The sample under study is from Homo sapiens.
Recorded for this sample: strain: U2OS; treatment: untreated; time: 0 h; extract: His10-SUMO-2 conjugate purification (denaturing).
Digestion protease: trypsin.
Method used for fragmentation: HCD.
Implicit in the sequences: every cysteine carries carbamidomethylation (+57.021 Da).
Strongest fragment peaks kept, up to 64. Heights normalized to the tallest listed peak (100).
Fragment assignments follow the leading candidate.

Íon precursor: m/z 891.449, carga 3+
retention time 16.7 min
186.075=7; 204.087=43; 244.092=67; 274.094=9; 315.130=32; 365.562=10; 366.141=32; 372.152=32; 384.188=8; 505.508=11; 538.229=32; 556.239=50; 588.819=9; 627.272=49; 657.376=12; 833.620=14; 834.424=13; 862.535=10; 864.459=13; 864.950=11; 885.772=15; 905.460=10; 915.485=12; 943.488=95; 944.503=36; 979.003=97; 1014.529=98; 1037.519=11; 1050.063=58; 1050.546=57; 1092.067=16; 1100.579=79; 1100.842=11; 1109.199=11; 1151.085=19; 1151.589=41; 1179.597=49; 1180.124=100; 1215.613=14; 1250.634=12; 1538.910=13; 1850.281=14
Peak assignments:
m/z 864.459: y15++
m/z 943.488: y17++
m/z 979.003: y18++
m/z 1014.529: y19++
m/z 1050.063: y20++
m/z 1100.579: y21++
m/z 1151.085: y22++
m/z 1179.597: y23++
m/z 1250.634: y25++
m/z 244.092: b2
m/z 315.130: b3
m/z 372.152: b4
m/z 1092.067: y21-NH3++
m/z 556.239: b6-H2O
m/z 627.272: b7-H2O
m/z 885.772: parent-NH3+++
m/z 1151.589: y22++ isotope
Interpretation: (+43.01)-EAAGTTAAAGTGGATEQPPRHREHKK, probability 90%
Molecular formula: C109H178N40O39
Theoretical neutral mass: 2671.3175 Da
Explained intensity: 62%
Bond coverage: 10 of 25
From protein: U4/U6.U5 tri-snRNP-associated protein 1 (SART1, O43290)
Taxon: Homo sapiens
Precursor neutral mass: 2671.325 Da